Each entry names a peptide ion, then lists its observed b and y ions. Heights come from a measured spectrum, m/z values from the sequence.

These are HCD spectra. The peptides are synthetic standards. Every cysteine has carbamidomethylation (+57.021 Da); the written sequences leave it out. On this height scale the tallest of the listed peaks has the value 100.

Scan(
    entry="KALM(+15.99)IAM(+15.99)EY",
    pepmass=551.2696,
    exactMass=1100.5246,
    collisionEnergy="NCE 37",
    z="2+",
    peaks=[(920.458, 7, "b8"), (791.415, 16, "b7"), (644.380, 57, "b6"), (573.343, 64, "b5"), (529.196, 2, "y4"), (460.259, 43, "b4"), (458.159, 9, "y3"), (396.211, 2, "b7^2+"), (322.694, 24, "b6^2+"), (313.223, 15, "b3"), (311.124, 6, "y2"), (287.175, 6, "b5^2+"), (230.633, 6, "b4^2+"), (200.139, 7, "b2"), (182.081, 100, "y1")]
)

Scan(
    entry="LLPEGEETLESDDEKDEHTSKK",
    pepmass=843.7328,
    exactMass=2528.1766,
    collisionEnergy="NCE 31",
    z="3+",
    peaks=[(1547.682, 3, "y13"), (1418.639, 5, "y12"), (1216.580, 4, "y10"), (1152.011, 24, "y20^2+"), (1103.485, 12, "y19^2+"), (1101.553, 4, "y9"), (1084.479, 2, "b19^2+"), (1038.964, 28, "y18^2+"), (1010.453, 2, "y17^2+"), (972.511, 2, "y8"), (945.932, 6, "y16^2+"), (881.411, 7, "y15^2+"), (844.416, 100, "y7"), (830.887, 3, "y14^2+"), (774.345, 4, "y13^2+"), (729.389, 7, "y6"), (709.823, 3, "y12^2+"), (608.794, 2, "y10^2+"), (600.346, 3, "y5"), (551.280, 4, "y9^2+"), (486.759, 2, "y8^2+"), (463.287, 4, "y4"), (362.240, 5, "y3"), (275.208, 3, "y2"), (227.175, 7, "b2"), (147.113, 9, "y1")]
)

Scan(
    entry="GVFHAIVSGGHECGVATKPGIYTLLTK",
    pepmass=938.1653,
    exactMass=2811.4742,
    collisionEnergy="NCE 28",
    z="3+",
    peaks=[(1305.778, 24, "y12"), (1255.165, 12, "y24^2+"), (1234.741, 20, "y11"), (1186.636, 69, "y23^2+"), (1151.117, 69, "y22^2+"), (1133.693, 13, "y10"), (1094.575, 80, "y21^2+"), (1045.041, 73, "y20^2+"), (1005.598, 100, "y9"), (1001.525, 25, "y19^2+"), (973.014, 12, "y18^2+"), (904.449, 44, "b18^2+"), (840.402, 14, "b17^2+"), (811.453, 31, "y15^2+"), (811.446, 31, "b8"), (789.878, 40, "b16^2+"), (754.359, 52, "b15^2+"), (738.440, 8, "y6"), (724.414, 41, "b7"), (704.825, 24, "b14^2+"), (676.314, 14, "b13^2+"), (625.346, 69, "b6"), (596.299, 20, "b12^2+"), (531.778, 8, "b11^2+"), (512.262, 97, "b5"), (441.224, 46, "b4"), (361.245, 14, "y3"), (248.160, 26, "y2"), (147.113, 16, "y1")]
)